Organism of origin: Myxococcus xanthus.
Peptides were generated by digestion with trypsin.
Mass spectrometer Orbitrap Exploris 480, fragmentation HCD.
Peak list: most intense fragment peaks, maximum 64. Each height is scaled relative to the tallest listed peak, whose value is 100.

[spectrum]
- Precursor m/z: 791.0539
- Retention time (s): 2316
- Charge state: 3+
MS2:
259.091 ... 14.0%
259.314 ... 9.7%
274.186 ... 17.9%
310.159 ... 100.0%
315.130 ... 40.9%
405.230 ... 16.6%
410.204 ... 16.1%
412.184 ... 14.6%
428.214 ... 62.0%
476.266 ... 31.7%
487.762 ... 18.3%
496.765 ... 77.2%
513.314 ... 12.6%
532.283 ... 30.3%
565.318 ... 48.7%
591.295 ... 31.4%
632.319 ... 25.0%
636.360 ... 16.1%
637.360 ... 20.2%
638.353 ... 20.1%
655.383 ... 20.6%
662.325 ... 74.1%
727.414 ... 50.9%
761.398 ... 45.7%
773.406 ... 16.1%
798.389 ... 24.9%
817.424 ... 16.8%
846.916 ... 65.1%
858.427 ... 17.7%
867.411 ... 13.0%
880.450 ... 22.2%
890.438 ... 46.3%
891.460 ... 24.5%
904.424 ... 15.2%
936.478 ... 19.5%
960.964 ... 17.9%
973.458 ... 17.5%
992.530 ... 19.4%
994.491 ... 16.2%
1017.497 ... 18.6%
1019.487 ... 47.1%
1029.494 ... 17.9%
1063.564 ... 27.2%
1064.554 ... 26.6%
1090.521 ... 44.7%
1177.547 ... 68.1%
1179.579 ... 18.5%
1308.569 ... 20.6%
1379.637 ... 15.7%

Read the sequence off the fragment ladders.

Taking the precursor at m/z 791.0539 with its charge of 3+, we get a neutral mass of 2370.140 Da.

The y ions, taken from the C-terminus, build up from water plus a proton (19.018):
y2 274.186: +255.168 = maybe R + V; order not shown
y3 405.230: +131.044 = M
y4 476.266: +71.036 = A
y5 591.295: +115.029 = D
y6 662.325: +71.030 = A
y7 761.398: +99.073 = V
y8 890.438: +129.040 = E
y9 1019.487: +129.049 = E
y10 1090.521: +71.034 = A
y11 1177.547: +87.026 = S
y12 1308.569: +131.022 = M
Step from the final y ion to the whole peptide (MH+): 1062.58 = a gap, left open

b ions, from the N-terminus, starting at a proton (1.007):
b ion 315.130: +314.123 = maybe Q + W; order not shown
b ion 428.214: +113.084 = L/I
b ion 638.353: +210.139 = maybe L/I + P; order not shown
b ion 992.530: +354.177 = K(+226.08)
b ion 1063.564: +71.034 = A

What the steps support is {314.123}L{210.139}K[Biotin]AMSAEEVADAM{255.168}; they leave the rest open. Each L may be isoleucine.

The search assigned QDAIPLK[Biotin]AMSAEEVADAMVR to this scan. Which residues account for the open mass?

- QDA: calculated 314.123, observed 314.123
- PL: calculated 210.137, observed 210.139
- VR: calculated 255.170, observed 255.168
The peptide's calculated mass is 2370.138 Da.

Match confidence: highly likely
Annotation:
259.091  internal EE
274.186  y2
315.130  b3
405.230  y3
410.204  b4-H2O
428.214  b4
476.266  y4
487.762  b7-H2O++
496.765  b7++
532.283  b8++
565.318  internal PLK[Biotin]
591.295  y5
632.319  b10-H2O++
636.360  internal PLK[Biotin]A
638.353  b6
662.325  y6
761.398  y7
846.916  b14-NH3++
867.411  y14++
890.438  y8
992.530  b7
1019.487  y9
1063.564  b8
1064.554  y18++
1090.521  y10
1177.547  y11
1308.569  y12
1379.637  y13